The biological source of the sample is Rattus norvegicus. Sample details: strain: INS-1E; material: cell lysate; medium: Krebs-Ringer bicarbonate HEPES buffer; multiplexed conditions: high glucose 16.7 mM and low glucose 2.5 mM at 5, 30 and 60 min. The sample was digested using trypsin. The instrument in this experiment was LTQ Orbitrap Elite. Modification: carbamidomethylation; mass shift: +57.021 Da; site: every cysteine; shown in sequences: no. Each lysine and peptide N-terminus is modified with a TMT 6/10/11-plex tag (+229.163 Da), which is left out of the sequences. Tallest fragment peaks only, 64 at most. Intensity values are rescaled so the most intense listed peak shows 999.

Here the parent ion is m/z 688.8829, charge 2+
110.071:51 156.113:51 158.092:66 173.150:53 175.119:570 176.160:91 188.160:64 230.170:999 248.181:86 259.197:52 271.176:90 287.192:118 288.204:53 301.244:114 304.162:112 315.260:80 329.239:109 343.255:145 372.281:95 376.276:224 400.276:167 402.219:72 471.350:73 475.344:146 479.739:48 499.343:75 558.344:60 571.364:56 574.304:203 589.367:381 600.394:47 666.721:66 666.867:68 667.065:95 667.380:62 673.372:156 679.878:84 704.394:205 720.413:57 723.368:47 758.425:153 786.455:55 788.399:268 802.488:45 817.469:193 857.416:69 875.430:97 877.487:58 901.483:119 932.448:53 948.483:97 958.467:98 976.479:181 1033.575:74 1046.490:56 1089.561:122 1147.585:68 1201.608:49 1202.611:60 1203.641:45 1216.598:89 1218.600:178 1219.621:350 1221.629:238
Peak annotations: 158.09 is y1-NH3+, 175.12 is y1+, 230.17 is cleaved tag, 259.20 is a1+, 271.18 is y2-NH3+, 287.19 is b1+, 288.20 is y2+, 372.28 is a2+, 400.28 is b2+, 558.34 is b4+, 589.37 is y5+, 673.37 is b5+, 679.88 is parent-H2O++, 704.39 is y6+, 788.40 is b6+, 857.42 is b7-H2O+, 875.43 is b7+, 948.48 is a8+, 958.47 is b8-H2O+, 976.48 is b8+, 1089.56 is b9+
Sequence: GLGTDDSTLIR
Probability correct: 99%
Molecular formula: C55[13C]4H102N15[15N]O21; Monoisotopic mass: 1375.7510 Da; Explained intensity: 49%; Backbone bonds with an ion: 9 of 10; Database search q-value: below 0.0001; Protein's organism: Rattus norvegicus; Measured neutral mass: 1375.751 Da